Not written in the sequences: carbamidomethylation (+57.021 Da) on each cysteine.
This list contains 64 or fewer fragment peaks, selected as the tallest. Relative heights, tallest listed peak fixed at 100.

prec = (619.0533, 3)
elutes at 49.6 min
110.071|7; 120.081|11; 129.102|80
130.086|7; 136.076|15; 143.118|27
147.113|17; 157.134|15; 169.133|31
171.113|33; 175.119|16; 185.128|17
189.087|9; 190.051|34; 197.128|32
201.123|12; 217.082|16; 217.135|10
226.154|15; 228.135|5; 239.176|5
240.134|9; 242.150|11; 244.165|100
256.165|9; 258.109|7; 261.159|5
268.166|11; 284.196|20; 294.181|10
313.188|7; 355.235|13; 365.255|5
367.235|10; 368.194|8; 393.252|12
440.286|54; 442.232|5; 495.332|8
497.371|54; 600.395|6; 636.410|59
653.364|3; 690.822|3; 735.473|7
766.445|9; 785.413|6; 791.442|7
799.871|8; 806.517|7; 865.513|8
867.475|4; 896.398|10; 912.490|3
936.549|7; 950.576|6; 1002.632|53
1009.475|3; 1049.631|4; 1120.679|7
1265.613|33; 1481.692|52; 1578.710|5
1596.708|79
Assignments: 129.102 (y1-H2O+) | 130.086 (y1-NH3+) | 143.118 (a2+) | 147.113 (y1+) | 171.113 (b2+) | 226.154 (y2-H2O+) | 244.165 (y2+) | 256.165 (internal-AIA) | 268.166 (internal-PVA) | 284.196 (b3+) | 294.181 (internal-PVP) | 313.188 (internal-AIQ) | 355.235 (b4+) | 367.235 (internal-PVAV) | 393.252 (internal-VPVP) | 440.286 (y4+) | 442.232 (internal-AIQE) | 636.410 (y6+) | 735.473 (y7+) | 806.517 (y8+) | 950.576 (b9+) | 1002.632 (y10+) | 1049.631 (b10+) | 1120.679 (b11+)
Suggested sequence: VAIAIQEKPVAVPVPVPK
How sure: almost certain
Elemental formula: C88H151N21O22
Theoretical neutral mass: 1854.1343 Da
Error: +2.1 ppm
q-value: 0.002
Order taken from the database: V1-A2, I5-K8, P13-V14, P15-V16

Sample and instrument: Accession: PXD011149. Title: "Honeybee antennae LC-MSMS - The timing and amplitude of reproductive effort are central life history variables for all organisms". Organism of origin: Apis mellifera. Enzyme used for proteolysis: trypsin. Acquisition instrument: Q Exactive.